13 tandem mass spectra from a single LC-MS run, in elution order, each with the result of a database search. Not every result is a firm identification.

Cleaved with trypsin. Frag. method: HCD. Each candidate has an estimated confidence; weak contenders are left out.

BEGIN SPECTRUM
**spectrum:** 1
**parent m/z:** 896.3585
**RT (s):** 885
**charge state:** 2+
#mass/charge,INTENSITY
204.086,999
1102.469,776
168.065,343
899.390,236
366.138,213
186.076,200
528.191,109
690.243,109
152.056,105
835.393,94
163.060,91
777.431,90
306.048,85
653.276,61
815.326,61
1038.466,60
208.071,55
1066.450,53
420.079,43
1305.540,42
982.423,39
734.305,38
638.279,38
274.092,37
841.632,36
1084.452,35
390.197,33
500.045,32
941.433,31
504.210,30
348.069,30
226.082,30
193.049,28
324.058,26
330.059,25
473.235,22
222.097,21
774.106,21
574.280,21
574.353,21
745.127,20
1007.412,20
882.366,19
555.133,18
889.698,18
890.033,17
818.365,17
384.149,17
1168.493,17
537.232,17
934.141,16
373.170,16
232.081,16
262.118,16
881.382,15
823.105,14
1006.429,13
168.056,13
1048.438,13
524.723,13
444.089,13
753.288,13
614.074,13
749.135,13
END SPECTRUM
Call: NFTM[+15.9949]NEK, glycosylated (about 892 Da of glycan, composition uncertain) (90%)
Neutral mass: 1790.702 Da
Labelled peaks:
* 168.065 = ox HexNAc-2H2O
* 186.076 = ox HexNAc-H2O
* 204.086 = ox HexNAc
* 262.118 = b2
* 366.138 = ox HexHexNAc
* 373.170 = y3-NH3
* 390.197 = y3
* 473.235 = y4-CH4SO
* 528.191 = ox Hex2HexNAc
* 537.232 = y4
* 574.280 = y5-CH4SO
* 638.279 = y5
* 653.276 = Y2^2+
* 734.305 = Y3^2+
* 753.288 = b6
* 815.326 = Y4^2+
* 899.390 = Y0
* 1102.469 = Y1
* 1305.540 = Y2

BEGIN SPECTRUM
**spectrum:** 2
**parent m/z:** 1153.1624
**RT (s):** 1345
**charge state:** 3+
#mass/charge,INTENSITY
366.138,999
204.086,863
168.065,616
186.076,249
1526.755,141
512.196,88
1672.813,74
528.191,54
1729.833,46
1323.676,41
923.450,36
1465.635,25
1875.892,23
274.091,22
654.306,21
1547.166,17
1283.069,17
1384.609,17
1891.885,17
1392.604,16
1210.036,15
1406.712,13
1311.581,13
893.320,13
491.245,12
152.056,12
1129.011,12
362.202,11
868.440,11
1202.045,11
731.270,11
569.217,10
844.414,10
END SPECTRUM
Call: IVN[+2133.7717]ETLYENTK (90%)
Neutral mass: 3456.465 Da
Labelled peaks:
* 168.065 = ox HexNAc-2H2O
* 186.076 = ox HexNAc-H2O
* 204.086 = ox HexNAc
* 362.202 = y3
* 366.138 = ox HexHexNAc
* 491.245 = y4
* 512.196 = ox HexHexNAcFuc
* 528.191 = ox Hex2HexNAc
* 654.306 = y5
* 868.440 = y7
* 1323.676 = Y0
* 1526.755 = Y1
* 1672.813 = Y1+Fuc
* 1729.833 = Y2
* 1875.892 = Y2+Fuc
* 1891.885 = Y3

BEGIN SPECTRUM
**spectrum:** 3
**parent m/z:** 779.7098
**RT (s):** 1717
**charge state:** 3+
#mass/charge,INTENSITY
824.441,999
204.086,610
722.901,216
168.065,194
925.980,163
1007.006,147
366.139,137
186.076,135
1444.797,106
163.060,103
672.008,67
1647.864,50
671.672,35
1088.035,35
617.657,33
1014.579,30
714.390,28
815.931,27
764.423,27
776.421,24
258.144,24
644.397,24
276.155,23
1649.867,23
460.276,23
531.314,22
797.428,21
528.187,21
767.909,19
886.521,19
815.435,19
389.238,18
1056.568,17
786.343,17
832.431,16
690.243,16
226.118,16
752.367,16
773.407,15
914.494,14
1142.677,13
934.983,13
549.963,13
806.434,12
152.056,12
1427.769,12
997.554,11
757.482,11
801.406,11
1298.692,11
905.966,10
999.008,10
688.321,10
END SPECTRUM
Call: N[+892.3172]STKQEILAALEK (90%)
Neutral mass: 2336.108 Da
Labelled peaks:
* 168.065 = ox HexNAc-2H2O
* 186.076 = ox HexNAc-H2O
* 204.086 = ox HexNAc
* 258.144 = y2-H2O
* 276.155 = y2
* 366.139 = ox HexHexNAc
* 389.238 = y3
* 460.276 = y4
* 528.187 = ox Hex2HexNAc
* 531.314 = y5
* 549.963 = Y1^3+
* 617.657 = Y2^3+
* 644.397 = y6
* 671.672 = Y3^3+
* 672.008 = Y3^3+ iso1
* 688.321 = b6
* 722.901 = Y0^2+
* 757.482 = y7
* 801.406 = b7
* 824.441 = Y1^2+
* 886.521 = y8
* 914.494 = b8
* 925.980 = Y2^2+
* 997.554 = y9-NH3
* 1007.006 = Y3^2+
* 1014.579 = y9
* 1056.568 = b10
* 1088.035 = Y4^2+
* 1142.677 = y10
* 1298.692 = b12
* 1444.797 = Y0
* 1647.864 = Y1

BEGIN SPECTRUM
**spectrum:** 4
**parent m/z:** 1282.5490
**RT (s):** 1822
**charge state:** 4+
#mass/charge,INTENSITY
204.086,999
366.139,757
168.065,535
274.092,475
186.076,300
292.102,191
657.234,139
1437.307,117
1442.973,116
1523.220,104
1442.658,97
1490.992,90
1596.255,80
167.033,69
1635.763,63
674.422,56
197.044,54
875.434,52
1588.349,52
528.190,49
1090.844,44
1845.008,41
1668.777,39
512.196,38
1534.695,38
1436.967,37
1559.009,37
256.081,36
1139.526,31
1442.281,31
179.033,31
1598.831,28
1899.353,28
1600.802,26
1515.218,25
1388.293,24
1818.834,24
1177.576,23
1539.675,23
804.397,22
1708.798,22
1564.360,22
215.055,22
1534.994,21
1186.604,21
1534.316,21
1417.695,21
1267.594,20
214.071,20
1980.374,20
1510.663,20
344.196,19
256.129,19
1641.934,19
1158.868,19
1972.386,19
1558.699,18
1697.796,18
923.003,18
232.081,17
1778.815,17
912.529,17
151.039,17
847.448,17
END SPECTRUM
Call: unassigned
Neutral mass: 5126.167 Da

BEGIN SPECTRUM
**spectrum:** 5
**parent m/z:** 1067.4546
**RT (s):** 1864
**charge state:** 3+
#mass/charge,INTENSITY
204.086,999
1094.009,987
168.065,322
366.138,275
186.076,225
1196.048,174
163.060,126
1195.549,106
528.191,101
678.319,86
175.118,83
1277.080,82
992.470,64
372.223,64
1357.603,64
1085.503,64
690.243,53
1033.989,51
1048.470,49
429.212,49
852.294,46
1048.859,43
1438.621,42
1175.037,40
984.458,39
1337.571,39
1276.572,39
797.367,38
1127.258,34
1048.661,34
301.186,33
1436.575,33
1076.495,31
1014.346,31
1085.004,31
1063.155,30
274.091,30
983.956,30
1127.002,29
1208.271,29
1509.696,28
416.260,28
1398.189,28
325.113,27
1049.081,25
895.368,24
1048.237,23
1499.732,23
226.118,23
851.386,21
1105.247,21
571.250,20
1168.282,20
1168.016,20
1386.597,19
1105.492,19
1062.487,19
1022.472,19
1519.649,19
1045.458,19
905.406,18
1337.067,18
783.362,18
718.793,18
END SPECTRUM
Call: RGTFTDC[+57.0215]ALAN[+1216.4229]MTEQIR (90%)
Neutral mass: 3199.342 Da
Labelled peaks:
* 168.065 = ox HexNAc-2H2O
* 175.118 = y1
* 186.076 = ox HexNAc-H2O
* 204.086 = ox HexNAc
* 366.138 = ox HexHexNAc
* 416.260 = y3
* 528.191 = ox Hex2HexNAc
* 678.319 = b6
* 797.367 = Y2^3+
* 851.386 = Y3^3+
* 905.406 = b16^2+
* 992.470 = Y0^2+
* 1022.472 = b9
* 1094.009 = Y1^2+
* 1195.549 = Y2^2+
* 1196.048 = Y2^2+ iso1
* 1276.572 = Y3^2+
* 1277.080 = Y3^2+ iso1
* 1357.603 = Y4^2+
* 1438.621 = Y5^2+

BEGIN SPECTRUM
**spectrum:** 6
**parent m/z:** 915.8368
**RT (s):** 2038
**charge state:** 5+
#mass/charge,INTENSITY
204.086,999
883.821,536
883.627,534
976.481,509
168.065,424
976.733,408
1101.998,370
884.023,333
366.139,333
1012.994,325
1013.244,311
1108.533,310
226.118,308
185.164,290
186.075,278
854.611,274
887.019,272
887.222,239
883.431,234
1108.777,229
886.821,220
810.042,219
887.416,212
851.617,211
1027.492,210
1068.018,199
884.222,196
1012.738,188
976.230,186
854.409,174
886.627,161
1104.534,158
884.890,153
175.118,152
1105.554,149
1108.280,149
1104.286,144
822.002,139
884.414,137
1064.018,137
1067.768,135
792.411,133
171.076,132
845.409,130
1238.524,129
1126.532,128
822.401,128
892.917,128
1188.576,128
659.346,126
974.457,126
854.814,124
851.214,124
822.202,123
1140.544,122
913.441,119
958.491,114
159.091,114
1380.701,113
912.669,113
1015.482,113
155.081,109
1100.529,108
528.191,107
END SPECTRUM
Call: LVQAEYWHDPIKEDVYRN[+876.3223]HSIFLADINQER (90%)
Neutral mass: 4574.148 Da
Labelled peaks:
* 159.091 = W immonium
* 168.065 = ox HexNAc-2H2O
* 175.118 = y1
* 185.164 = a2
* 186.075 = ox HexNAc-H2O
* 204.086 = ox HexNAc
* 366.139 = ox HexHexNAc
* 528.191 = ox Hex2HexNAc
* 659.346 = y5
* 845.409 = y7
* 854.409 = b14-NH3^2+
* 886.627 = Y4^5+
* 886.821 = Y4^5+ iso1
* 887.019 = Y4^5+ iso2
* 887.222 = Y4^5+ iso3
* 958.491 = y8
* 976.230 = Y1^4+
* 976.481 = Y1^4+ iso1
* 976.733 = Y1^4+ iso2
* 1012.738 = Y1+Fuc^4+
* 1012.994 = Y1+Fuc^4+ iso1
* 1013.244 = Y1+Fuc^4+ iso2
* 1027.492 = b8
* 1105.554 = y9
* 1188.576 = b19-H2O^2+

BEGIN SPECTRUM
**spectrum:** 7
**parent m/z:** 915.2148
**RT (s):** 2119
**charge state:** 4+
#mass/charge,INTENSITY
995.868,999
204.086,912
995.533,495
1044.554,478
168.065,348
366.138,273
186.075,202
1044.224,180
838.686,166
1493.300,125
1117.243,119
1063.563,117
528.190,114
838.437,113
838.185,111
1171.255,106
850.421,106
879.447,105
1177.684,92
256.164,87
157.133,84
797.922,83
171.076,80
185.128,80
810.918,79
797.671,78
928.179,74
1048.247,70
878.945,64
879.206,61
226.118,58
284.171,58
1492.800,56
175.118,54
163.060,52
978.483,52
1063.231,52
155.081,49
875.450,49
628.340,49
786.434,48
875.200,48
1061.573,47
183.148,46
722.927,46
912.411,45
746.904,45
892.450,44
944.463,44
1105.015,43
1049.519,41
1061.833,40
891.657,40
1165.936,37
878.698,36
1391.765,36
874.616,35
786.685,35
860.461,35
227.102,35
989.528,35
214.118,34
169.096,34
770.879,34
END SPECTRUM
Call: ALAYGEKN[+876.3223]LTFEGPLPEKIELLAHK (90%)
Neutral mass: 3656.830 Da
Labelled peaks:
* 155.081 = internal-GP
* 157.133 = a2
* 168.065 = ox HexNAc-2H2O
* 185.128 = b2
* 186.075 = ox HexNAc-H2O
* 204.086 = ox HexNAc
* 227.102 = internal-PE
* 256.164 = b3
* 284.171 = y2
* 366.138 = ox HexHexNAc
* 528.190 = ox Hex2HexNAc
* 722.927 = y13^2+
* 746.904 = Y1^4+
* 797.671 = Y2^4+
* 797.922 = Y2^4+ iso1
* 838.185 = Y3^4+
* 838.437 = Y3^4+ iso1
* 838.686 = Y3^4+ iso2
* 878.698 = Y4^4+
* 878.945 = Y4^4+ iso1
* 995.533 = Y1^3+
* 995.868 = Y1^3+ iso1
* 1044.224 = Y1+Fuc^3+
* 1044.554 = Y1+Fuc^3+ iso1
* 1063.231 = Y2^3+
* 1063.563 = Y2^3+ iso1
* 1117.243 = Y3^3+
* 1171.255 = Y4^3+
* 1177.684 = y10
* 1492.800 = Y1^2+
* 1493.300 = Y1^2+ iso1

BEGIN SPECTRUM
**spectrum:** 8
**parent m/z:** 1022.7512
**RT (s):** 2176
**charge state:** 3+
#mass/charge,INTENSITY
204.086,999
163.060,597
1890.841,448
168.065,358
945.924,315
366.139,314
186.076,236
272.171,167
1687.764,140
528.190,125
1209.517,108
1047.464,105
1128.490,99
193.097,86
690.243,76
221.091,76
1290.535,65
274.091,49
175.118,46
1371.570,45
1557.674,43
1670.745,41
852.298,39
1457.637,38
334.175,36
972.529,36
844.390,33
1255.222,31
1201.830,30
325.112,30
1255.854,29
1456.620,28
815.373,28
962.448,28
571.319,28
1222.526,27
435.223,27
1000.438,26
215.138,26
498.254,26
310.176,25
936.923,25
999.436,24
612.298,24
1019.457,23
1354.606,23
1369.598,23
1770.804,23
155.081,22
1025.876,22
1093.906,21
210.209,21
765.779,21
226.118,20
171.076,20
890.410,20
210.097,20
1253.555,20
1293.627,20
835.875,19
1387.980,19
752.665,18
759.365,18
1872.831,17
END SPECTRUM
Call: GYLTSFEMFNSTYK, glycosylated (about 1378 Da of glycan, composition uncertain) (90%)
Neutral mass: 3065.232 Da
Labelled peaks:
* 168.065 = ox HexNAc-2H2O
* 186.076 = ox HexNAc-H2O
* 193.097 = a2
* 204.086 = ox HexNAc
* 215.138 = internal-LT
* 221.091 = b2
* 310.176 = y2
* 334.175 = b3
* 366.139 = ox HexHexNAc
* 435.223 = b4
* 498.254 = y4
* 528.190 = ox Hex2HexNAc
* 612.298 = y5
* 752.665 = Y3^3+
* 759.365 = y6
* 844.390 = Y0^2+
* 890.410 = y7
* 945.924 = Y1^2+
* 1019.457 = y8
* 1047.464 = Y2^2+
* 1128.490 = Y3^2+
* 1209.517 = Y4^2+
* 1253.555 = y10
* 1290.535 = Y5^2+
* 1354.606 = y11
* 1687.764 = Y0
* 1890.841 = Y1

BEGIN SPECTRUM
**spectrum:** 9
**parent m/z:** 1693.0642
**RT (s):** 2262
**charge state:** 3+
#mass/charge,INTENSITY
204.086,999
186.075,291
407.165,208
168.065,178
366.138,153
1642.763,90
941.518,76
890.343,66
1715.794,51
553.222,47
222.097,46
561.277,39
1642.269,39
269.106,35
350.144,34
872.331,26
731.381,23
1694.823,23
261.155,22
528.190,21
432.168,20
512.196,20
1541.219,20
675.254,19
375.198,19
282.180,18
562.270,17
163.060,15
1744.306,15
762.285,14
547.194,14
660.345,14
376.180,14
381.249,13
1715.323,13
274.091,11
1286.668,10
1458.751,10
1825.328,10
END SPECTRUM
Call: no confident match
Neutral mass: 5076.171 Da

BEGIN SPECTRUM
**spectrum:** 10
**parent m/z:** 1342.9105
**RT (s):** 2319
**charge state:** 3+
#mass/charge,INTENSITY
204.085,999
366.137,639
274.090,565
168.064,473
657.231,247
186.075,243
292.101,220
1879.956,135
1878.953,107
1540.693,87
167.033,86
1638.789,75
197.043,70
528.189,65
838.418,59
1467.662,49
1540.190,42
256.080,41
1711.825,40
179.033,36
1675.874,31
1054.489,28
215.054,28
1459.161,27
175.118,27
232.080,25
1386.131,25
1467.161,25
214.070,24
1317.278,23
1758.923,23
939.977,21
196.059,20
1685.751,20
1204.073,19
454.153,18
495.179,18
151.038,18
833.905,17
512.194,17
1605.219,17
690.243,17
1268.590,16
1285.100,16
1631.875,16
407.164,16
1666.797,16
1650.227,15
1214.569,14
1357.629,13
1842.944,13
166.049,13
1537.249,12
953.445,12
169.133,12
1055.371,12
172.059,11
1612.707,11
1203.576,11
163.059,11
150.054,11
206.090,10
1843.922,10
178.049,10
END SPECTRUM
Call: VLPVN[+2350.8304]VTDYC[+57.0215]QLVR (90%)
Neutral mass: 4025.710 Da
Labelled peaks:
* 168.064 = ox HexNAc-2H2O
* 175.118 = y1
* 186.075 = ox HexNAc-H2O
* 204.085 = ox HexNAc
* 274.090 = ox NeuAc-H2O
* 292.101 = ox NeuAc
* 366.137 = ox HexHexNAc
* 512.194 = ox HexHexNAcFuc
* 528.189 = ox Hex2HexNAc
* 657.231 = ox HexHexNAcNeuAc
* 838.418 = y6
* 939.977 = Y1^2+
* 953.445 = y7
* 1054.489 = y8
* 1203.576 = Y4^2+
* 1204.073 = Y4^2+ iso1
* 1675.874 = Y0
* 1878.953 = Y1
* 1879.956 = Y1 iso1

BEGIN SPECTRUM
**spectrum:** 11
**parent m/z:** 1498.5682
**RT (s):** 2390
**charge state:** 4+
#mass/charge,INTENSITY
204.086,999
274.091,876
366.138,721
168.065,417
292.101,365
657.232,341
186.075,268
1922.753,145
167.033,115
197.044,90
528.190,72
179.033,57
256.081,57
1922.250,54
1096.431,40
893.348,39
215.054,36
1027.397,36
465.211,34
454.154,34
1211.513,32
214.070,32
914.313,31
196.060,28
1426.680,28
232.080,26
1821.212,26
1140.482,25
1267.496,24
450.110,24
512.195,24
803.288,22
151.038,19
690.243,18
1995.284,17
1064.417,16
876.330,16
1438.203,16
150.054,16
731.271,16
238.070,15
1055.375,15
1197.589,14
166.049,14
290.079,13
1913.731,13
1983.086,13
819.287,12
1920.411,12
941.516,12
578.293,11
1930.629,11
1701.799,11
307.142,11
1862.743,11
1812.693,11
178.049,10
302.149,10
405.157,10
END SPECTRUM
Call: C[+57.0215]EC[+57.0215]PFGYILAGNEC[+57.0215]VDTDEC[+57.0215]SVGNPC[+57.0215]GNGTC[+57.0215]K plus an N-glycan of composition HexNAc4Hex5Fuc1NeuAc2 (+2350.830 Da), site not determined (90%)
Neutral mass: 5990.244 Da
Labelled peaks:
* 168.065 = ox HexNAc-2H2O
* 186.075 = ox HexNAc-H2O
* 204.086 = ox HexNAc
* 274.091 = ox NeuAc-H2O
* 290.079 = b2
* 292.101 = ox NeuAc
* 302.149 = internal-PFG
* 307.142 = y2
* 366.138 = ox HexHexNAc
* 405.157 = internal-C[+57.0215]PF
* 450.110 = b3
* 465.211 = y4
* 512.195 = ox HexHexNAcFuc
* 528.190 = ox Hex2HexNAc
* 578.293 = internal-PFGYI
* 657.232 = ox HexHexNAcNeuAc
* 876.330 = y8-NH3
* 914.313 = b7
* 1027.397 = b8
* 1064.417 = y10
* 1140.482 = b9
* 1211.513 = b10
* 1922.250 = Y1^2+
* 1922.753 = Y1^2+ iso1
* 1995.284 = Y1+Fuc^2+

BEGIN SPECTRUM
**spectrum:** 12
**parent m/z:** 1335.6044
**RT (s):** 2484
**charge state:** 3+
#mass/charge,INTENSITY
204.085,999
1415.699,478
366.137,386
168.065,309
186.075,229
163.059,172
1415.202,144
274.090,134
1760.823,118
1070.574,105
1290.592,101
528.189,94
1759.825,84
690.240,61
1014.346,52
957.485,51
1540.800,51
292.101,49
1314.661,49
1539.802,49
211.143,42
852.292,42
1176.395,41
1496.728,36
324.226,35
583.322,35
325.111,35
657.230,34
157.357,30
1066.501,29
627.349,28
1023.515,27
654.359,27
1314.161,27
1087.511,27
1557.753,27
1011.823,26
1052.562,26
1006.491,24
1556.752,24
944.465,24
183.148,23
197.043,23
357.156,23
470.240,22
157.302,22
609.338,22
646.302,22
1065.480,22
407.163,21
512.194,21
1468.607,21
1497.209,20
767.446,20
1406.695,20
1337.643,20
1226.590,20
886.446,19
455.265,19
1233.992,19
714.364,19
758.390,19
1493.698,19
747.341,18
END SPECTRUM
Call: MATPLLMQALPMGALPQGPM[+15.9949]QNATK, glycosylated (about 1378 Da of glycan, composition uncertain) (90%)
Neutral mass: 4003.791 Da
Labelled peaks:
* 168.065 = ox HexNAc-2H2O
* 183.148 = internal-PL-CO
* 186.075 = ox HexNAc-H2O
* 204.085 = ox HexNAc
* 211.143 = internal-PL
* 324.226 = internal-PLL
* 357.156 = internal-PMGA
* 366.137 = ox HexHexNAc
* 455.265 = internal-PLLM
* 470.240 = internal-PMGAL
* 528.189 = ox Hex2HexNAc
* 583.322 = internal-PLLMQ
* 609.338 = b6-H2O
* 627.349 = b6
* 654.359 = internal-PLLMQA
* 758.390 = b7
* 886.446 = b8
* 957.485 = b9
* 1023.515 = y10-CH4SO
* 1052.562 = b10-H2O
* 1070.574 = b10
* 1087.511 = y10
* 1415.202 = Y1^2+
* 1539.802 = b15
* 1540.800 = b15 iso1
* 1556.752 = y15
* 1557.753 = y15 iso1
* 1759.825 = Y5^2+

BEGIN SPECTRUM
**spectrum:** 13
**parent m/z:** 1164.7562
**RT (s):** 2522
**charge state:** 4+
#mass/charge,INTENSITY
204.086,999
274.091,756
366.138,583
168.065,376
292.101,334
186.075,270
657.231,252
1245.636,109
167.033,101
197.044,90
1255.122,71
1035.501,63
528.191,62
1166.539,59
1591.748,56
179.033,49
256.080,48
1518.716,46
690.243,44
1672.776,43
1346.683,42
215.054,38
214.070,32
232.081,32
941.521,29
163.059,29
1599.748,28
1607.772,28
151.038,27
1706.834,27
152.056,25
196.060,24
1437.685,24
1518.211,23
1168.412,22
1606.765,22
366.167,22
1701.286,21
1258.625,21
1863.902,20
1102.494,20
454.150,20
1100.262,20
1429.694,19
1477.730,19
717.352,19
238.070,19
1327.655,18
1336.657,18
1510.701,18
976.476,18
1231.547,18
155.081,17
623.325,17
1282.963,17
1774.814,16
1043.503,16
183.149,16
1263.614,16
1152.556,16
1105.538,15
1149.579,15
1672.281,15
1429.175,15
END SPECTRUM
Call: ITN[+2350.8304]ISAVEMTPLPTC[+57.0215]LQFNR (90%)
Neutral mass: 4654.996 Da
Labelled peaks:
* 168.065 = ox HexNAc-2H2O
* 186.075 = ox HexNAc-H2O
* 204.086 = ox HexNAc
* 274.091 = ox NeuAc-H2O
* 292.101 = ox NeuAc
* 366.138 = ox HexHexNAc
* 528.191 = ox Hex2HexNAc
* 623.325 = y10^2+
* 657.231 = ox HexHexNAcNeuAc
* 1035.501 = y8
* 1043.503 = b10-NH3
* 1245.636 = y10
* 1327.655 = Y1+Fuc^2+
* 1346.683 = y11
* 1477.730 = y12
* 1518.211 = Y4^2+
* 1518.716 = Y4^2+ iso1
* 1606.765 = y13
* 1607.772 = y13 iso1
* 1863.902 = y16